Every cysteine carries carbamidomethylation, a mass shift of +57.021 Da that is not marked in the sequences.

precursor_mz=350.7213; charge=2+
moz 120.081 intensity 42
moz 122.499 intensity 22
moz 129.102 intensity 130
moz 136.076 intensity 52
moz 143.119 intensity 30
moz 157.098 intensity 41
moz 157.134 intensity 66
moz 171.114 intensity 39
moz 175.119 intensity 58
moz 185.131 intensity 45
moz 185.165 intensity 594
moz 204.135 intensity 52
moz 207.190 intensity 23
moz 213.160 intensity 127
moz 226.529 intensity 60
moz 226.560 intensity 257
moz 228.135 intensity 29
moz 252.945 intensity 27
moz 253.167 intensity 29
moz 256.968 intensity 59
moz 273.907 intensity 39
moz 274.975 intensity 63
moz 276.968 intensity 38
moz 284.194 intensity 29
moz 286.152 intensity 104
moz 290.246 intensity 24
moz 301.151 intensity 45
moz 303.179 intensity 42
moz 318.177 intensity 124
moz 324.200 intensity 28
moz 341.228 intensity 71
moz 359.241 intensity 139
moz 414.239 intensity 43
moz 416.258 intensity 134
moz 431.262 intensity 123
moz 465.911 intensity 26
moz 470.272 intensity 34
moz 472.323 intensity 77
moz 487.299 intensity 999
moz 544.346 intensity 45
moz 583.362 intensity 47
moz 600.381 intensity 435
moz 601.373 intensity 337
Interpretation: VGILNGK (99%)
Formula: C31H57N9O9
Mass error: +0.2 ppm
Explained intensity: 19%
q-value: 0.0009
Stretches of unproven order: G6-K7
Peaks accounted for: 601.373 = y6, 129.102 = a2, 318.177 = y3, 431.262 = y4, 204.135 = y2, 544.346 = y5, 301.151 = y3-17, 414.239 = y4-17, 157.098 = b2

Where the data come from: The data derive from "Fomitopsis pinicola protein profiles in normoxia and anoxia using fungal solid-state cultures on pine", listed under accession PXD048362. Taxon: Fomitopsis pinicola. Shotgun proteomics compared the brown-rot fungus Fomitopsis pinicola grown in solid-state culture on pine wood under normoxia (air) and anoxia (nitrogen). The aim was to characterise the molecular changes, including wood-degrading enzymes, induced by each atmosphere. Peptides were generated by digestion with trypsin. The measurements were made on Orbitrap Exploris 480.